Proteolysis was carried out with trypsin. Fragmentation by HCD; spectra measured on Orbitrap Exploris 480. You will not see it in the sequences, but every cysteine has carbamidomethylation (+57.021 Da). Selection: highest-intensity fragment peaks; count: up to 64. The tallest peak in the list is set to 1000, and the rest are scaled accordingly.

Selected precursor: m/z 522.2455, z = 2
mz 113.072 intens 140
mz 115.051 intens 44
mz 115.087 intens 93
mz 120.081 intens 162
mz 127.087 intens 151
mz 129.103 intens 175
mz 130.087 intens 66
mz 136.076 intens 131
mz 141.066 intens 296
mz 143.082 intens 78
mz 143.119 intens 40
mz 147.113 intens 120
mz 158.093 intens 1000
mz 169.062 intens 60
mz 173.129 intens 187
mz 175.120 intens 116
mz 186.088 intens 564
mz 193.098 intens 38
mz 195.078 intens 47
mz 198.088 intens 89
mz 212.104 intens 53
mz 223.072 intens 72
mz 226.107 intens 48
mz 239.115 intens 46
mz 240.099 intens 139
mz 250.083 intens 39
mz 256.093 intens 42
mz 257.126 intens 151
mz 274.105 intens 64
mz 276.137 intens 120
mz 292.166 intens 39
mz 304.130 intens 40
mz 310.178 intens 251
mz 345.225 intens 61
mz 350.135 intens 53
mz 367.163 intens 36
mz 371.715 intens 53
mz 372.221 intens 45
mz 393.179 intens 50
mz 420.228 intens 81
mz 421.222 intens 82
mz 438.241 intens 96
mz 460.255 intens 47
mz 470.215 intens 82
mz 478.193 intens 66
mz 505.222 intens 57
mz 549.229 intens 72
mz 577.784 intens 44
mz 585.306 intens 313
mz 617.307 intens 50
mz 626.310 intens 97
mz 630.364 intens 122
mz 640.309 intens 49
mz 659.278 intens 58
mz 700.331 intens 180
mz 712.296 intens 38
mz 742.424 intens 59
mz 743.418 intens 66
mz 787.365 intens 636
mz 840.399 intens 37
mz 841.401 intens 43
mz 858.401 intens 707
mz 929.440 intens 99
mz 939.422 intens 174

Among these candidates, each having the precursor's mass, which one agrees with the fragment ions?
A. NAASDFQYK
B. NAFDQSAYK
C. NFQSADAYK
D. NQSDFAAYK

Chosen: A (NAASDFQYK).

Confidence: 99%
Marked peaks: {"internal-AA-CO": 115.087, "imm F": 120.081, "y1-H2O": 129.103, "y1-NH3": 130.087, "imm Y": 136.076, "internal-AA": 143.082, "y1": 147.113, "a2": 158.093, "b2-NH3": 169.062, "b2": 186.088, "b3-H2O": 239.115, "b3-NH3": 240.099, "internal-ASD-H2O": 256.093, "b3": 257.126, "internal-ASD": 274.105, "internal-FQ": 276.137, "y2-H2O": 292.166, "y2": 310.178, "internal-SDF": 350.135, "y3-H2O": 420.228, "y3": 438.241, "internal-SDFQ": 478.193, "y4": 585.306, "y5": 700.331, "y6": 787.365, "y7-H2O": 840.399, "y7": 858.401, "y8": 929.440}